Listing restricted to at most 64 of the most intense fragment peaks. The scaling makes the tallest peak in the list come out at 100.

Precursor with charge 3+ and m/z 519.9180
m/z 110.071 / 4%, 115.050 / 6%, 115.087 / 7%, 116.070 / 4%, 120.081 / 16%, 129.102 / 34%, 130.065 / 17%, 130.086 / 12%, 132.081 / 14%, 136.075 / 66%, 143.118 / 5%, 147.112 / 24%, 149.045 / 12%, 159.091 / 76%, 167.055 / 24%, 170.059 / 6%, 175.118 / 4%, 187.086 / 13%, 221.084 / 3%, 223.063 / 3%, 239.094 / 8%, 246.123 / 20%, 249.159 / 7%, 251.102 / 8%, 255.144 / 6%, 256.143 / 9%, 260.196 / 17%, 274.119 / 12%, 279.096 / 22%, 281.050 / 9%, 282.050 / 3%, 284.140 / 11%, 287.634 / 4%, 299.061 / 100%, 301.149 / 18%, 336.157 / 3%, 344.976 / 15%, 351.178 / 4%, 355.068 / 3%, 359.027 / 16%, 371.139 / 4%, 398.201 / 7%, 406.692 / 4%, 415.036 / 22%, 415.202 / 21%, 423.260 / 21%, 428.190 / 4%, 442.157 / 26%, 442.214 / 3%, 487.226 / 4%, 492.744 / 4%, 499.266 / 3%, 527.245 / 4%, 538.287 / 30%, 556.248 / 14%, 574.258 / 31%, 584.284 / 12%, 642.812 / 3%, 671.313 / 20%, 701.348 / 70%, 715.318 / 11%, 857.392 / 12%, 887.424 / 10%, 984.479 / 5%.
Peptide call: SWKGDPWYDYIK
Confidence: 99%
Formula: C76H100N16O20 | Mass error: +1.4 ppm | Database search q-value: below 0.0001 | Protein: Iron(III) dicitrate transporter binding lipoprotein (BATR1942_01785, A0ABN3Z772) | Protein positions: 81-92 | Neutral mass: 1556.732 Da | Order not fixed by the main ion series: S1-W2, K3-D5
Annotated peaks:
| m/z | ion |
|---|---|
| 147.11 | y(1)+ |
| 260.20 | y(2)+ |
| 423.26 | y(3)+ |
| 538.29 | y(4)+ |
| 701.35 | y(5)+ |
| 351.18 | y(5)++ |
| 887.42 | y(6)+ |
| 984.48 | y(7)+ |
| 492.74 | y(7)++ |
| 642.81 | y(10)++ |
| 274.12 | b(2)+ |
| 574.26 | b(5)+ |
| 287.63 | b(5)++ |
| 671.31 | b(6)+ |
| 336.16 | b(6)++ |
| 857.39 | b(7)+ |
| 129.10 | y(1)-H2O+ |
| 130.09 | y(1)-NH3+ |
| 556.25 | b(5)-H2O+ |
| 246.12 | a(2)+ |
| 251.10 | internal-YD-CO |
| 256.14 | internal-PW-CO |
| 279.10 | internal-YD |
| 284.14 | internal-PW |
| 301.15 | internal-KGD |
| 398.20 | internal-KGDP |
| 442.16 | internal-YDY |
| 487.23 | internal-WKGD |
| 136.08 | imm. Y |
| 159.09 | imm. W |

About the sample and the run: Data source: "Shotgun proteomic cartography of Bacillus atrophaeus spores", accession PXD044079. organism=Bacillus atrophaeus ATCC 9372. Recorded for this sample: strain: ATCC 9372; material: spores; extract: SDS-PAGE single band, trypsin digest. Proteins were proteolysed with trypsin. Tandem mass spectra were obtained on Q Exactive HF.